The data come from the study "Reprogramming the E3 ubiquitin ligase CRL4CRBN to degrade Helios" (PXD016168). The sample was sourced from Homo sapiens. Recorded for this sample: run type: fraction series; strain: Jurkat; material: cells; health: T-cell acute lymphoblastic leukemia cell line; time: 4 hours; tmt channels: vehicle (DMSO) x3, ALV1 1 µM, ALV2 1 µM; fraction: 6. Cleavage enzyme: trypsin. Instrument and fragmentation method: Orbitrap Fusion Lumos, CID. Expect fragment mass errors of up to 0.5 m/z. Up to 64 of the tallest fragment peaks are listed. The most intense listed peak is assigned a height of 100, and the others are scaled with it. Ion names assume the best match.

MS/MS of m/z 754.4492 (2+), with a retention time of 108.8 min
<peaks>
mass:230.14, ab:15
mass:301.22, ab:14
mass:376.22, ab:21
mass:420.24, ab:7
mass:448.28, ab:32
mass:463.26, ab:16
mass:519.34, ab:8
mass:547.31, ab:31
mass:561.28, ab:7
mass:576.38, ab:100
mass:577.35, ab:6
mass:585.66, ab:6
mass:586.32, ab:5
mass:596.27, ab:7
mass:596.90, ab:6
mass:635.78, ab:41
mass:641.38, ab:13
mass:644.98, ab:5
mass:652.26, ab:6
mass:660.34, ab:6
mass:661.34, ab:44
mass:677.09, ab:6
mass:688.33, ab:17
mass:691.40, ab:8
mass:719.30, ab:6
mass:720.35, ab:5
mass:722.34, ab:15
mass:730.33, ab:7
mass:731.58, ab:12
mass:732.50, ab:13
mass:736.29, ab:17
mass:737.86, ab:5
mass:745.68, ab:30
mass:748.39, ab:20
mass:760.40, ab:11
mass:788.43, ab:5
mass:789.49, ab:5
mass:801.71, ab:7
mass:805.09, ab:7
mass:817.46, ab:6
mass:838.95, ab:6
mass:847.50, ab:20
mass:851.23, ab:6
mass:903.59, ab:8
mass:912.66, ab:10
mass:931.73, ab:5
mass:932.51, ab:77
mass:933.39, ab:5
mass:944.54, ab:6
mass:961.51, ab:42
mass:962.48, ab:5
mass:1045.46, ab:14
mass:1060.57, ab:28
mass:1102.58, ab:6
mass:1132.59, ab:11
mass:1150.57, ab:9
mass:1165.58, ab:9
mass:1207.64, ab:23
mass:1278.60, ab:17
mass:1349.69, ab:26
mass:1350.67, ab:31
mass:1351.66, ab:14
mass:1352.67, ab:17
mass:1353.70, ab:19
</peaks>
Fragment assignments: 301.22 b1, 376.22 y1, 420.24 a2, 448.28 b2, 463.26 y2, 519.34 a3, 547.31 b3, 576.38 y3, 577.35 y3+i, 661.34 b4, 691.40 y4, 730.33 y5-H2O, 745.68 p-H2O^2, 748.39 y5, 760.40 b5, 817.46 b6, 847.50 y6, 932.51 b7, 933.39 b7+i, 944.54 y7-NH3, 961.51 y7, 962.48 y7+i, 1045.46 b8, 1060.57 y8, 1132.59 b9, 1207.64 y9
Ranking:
1. [+229.1629]-AFVNVGDLSK[+229.1629]: very high, 99%
PTMs: a TMT 6/10/11-plex tag on the N-terminus and a TMT 6/10/11-plex tag on K10
Precursor mass error: +1.8 ppm
Intensity explained: 59%
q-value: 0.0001
Source protein: Zinc finger and BTB domain-containing protein 17 (ZBTB17, Q13105)
Location: 594-603
Organism: Homo sapiens
Neutral mass: 1506.884 Da